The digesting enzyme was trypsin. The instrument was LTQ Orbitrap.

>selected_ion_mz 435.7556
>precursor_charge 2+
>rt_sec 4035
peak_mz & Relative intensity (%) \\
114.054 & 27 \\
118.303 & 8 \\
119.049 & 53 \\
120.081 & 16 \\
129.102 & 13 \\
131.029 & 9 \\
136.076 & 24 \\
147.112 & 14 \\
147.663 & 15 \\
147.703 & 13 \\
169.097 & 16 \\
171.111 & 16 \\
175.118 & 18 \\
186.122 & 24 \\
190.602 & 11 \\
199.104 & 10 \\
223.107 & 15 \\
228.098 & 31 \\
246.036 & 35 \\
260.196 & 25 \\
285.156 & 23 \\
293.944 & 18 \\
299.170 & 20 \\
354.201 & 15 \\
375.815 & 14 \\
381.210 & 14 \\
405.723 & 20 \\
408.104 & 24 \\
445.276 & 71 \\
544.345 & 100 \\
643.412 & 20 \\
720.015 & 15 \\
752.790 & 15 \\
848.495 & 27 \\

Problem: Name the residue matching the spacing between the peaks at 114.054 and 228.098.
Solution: The gap equals 114.044 and corresponds to asparagine (N), which has a residue mass of 114.043.

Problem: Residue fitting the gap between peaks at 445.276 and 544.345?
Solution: Observed 99.069, residue mass 99.068, matched to valine (V).

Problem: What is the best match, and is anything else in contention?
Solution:
* (+42.01)-ANVVGQLK (very high, 99%)

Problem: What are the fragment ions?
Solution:
- y(1) +K, 147.112
- y(2) +L, 260.196
- y(4) +GQ, 445.276
- y(5) +V, 544.345
- y(6) +V, 643.412
- b(1) +(+42.01)-A, 114.054
- b(2) +N, 228.098
- y(1)-18, 129.102
- a(3), 299.170
- int(VGQ), 285.156